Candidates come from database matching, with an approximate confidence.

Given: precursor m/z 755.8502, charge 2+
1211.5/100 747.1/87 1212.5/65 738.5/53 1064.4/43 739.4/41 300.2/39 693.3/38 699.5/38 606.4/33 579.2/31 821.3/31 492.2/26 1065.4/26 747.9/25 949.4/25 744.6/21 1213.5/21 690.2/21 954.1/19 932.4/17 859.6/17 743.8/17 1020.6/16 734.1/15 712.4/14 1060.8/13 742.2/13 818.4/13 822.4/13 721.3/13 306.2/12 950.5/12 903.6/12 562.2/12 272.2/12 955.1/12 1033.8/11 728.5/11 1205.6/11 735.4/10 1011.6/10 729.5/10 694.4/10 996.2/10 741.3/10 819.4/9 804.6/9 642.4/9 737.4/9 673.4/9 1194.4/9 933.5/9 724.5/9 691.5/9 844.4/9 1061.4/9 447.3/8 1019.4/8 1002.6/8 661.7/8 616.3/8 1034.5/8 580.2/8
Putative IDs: {"IWFDQQNSWMR": "99%"}
Modified residues: none | Elemental formula: C69H95N19O18S | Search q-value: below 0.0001 | Order taken from the database: M10-R11
Fragment annotation: a(2) = 272.2 | b(2) = 300.2 | y(2) = 306.2 | b(3) = 447.3 | y(3) = 492.2 | b(4) = 562.2 | y(4) = 579.2 | y(4) isotope = 580.2 | y(9)^2 = 606.4 | b(5) = 690.2 | y(5) = 693.3 | y(5) isotope = 694.4 | y(10)^2 = 699.5 | p-H2O^2 = 747.1 | b(6) = 818.4 | y(6) = 821.3 | y(6) isotope = 822.4 | b(7) = 932.4 | b(7) isotope = 933.5 | y(7) = 949.4 | y(7) isotope = 950.5 | b(8) = 1019.4 | y(8) = 1064.4 | y(8) isotope = 1065.4 | y(9)-NH3 = 1194.4 | b(9) = 1205.6 | y(9) = 1211.5 | y(9) isotope = 1212.5

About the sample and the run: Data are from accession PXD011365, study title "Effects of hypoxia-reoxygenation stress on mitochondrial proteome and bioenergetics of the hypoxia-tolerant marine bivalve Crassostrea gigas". The sample was obtained from Magallana gigas. Peptides were produced with trypsin as the protease. Fragmentation | CID. Low-resolution MS/MS; allow 0.5 m/z on fragment masses.